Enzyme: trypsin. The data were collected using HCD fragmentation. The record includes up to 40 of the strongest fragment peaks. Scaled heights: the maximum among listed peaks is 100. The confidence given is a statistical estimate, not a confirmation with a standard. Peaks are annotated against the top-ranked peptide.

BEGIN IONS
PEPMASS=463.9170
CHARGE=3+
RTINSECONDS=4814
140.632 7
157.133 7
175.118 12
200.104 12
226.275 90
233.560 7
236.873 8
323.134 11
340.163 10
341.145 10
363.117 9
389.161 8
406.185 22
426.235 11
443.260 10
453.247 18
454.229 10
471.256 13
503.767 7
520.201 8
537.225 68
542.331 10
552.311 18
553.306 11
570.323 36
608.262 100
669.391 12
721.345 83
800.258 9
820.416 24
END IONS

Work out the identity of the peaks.
y5+ at 608.262, y6+ at 721.345, y4+ at 537.225, b6+ at 570.323, y7+ at 820.416, y3+ at 406.185, b6-H2O+ at 552.311, b5-H2O+ at 453.247, b5+ at 471.256, b2+ at 200.104, b7+ at 669.391, y1+ at 175.118, b4-H2O+ at 340.163, a6+ at 542.331, a5+ at 443.260, b4-NH3+ at 341.145, b5-NH3+ at 454.229, internal AMC(cam) at 363.117, y4-NH3+ at 520.201, y3-NH3+ at 389.161

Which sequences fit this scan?
QATGIVVLAMC(cam)AR - 99%